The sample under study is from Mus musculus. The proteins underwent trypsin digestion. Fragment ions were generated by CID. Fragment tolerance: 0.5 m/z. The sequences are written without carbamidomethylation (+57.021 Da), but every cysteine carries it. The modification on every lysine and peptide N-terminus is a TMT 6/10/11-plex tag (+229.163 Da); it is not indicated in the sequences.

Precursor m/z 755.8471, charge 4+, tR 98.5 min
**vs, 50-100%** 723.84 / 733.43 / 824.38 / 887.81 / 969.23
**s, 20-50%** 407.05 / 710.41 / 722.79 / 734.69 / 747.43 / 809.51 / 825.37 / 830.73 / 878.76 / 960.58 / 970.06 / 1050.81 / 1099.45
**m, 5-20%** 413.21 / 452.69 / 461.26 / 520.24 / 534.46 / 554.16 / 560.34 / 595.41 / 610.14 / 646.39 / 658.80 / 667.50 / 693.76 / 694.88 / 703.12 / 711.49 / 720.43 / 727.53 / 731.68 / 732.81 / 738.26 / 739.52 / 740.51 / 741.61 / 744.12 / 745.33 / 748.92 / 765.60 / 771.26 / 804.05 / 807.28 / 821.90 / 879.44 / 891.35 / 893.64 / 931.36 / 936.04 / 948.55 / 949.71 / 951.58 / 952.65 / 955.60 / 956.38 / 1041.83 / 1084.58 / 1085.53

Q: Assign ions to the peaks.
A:
667.50: y11 2+
748.92: y12 2+ +Y
830.73: y13 2+ +Y
887.81: y14 2+ +N
969.23: y15 2+ +Y
1050.81: y16 2+ +Y
733.43: y17 3+ +P
595.41: b3 +YSD
710.41: b4 +D
824.38: b5 +N
1084.58: b7 +PY
952.65: b13 2+
711.49: b4 isotope
1085.53: b7 isotope

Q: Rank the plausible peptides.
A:
- YSDDNPYYNYYDTYERPRPGSR - high